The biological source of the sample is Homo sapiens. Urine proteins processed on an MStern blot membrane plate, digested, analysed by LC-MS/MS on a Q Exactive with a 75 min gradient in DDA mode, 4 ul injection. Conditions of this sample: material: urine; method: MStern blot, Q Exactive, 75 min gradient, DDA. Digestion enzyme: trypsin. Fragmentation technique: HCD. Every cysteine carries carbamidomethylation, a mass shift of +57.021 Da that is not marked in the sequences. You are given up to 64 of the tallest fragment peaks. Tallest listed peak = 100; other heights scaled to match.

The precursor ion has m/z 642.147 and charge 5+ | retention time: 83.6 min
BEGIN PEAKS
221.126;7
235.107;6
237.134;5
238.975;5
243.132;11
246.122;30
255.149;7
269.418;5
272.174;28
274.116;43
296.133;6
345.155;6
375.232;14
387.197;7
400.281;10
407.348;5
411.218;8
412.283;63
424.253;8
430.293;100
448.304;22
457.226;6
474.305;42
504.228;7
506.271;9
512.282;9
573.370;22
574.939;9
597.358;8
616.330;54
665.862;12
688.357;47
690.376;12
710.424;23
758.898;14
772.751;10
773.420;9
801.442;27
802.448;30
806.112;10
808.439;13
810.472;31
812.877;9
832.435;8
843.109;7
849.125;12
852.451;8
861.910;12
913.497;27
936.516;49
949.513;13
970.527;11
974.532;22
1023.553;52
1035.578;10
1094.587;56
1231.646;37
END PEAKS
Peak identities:
375.232,y3 +VTR
474.305,y4 +V
573.370,y5 +V
710.424,y6 +H
936.516,y8 +PE
1023.553,y9 +S
512.282,y9 2+
1094.587,y10 +A
1231.646,y11 +H
616.330,y11 2+
411.218,y11 3+
665.862,y12 2+ +V
758.898,y13 2+ +W
506.271,y13 3+
808.439,y14 2+ +V
913.497,y16 2+ +PL
970.527,y17 2+ +N
772.751,y20 3+ +TFK
345.155,b4-H2O
235.107,internal FS
237.134,internal VH
243.132,internal IE
246.122,internal SW-CO
274.116,internal SW
296.133,internal HAS
387.197,internal SWI
424.253,internal NPLV
Top candidate: AGFSWIEVTFKNPLVWVHASPEHVVVTR with an M+1 precursor
ID confidence: very likely
Chemical formula: C152H225N39O38; From protein: Inter-alpha-trypsin inhibitor heavy chain H4 (ITIH4, Q14624); Protein positions: 778-805; Protein's organism: Homo sapiens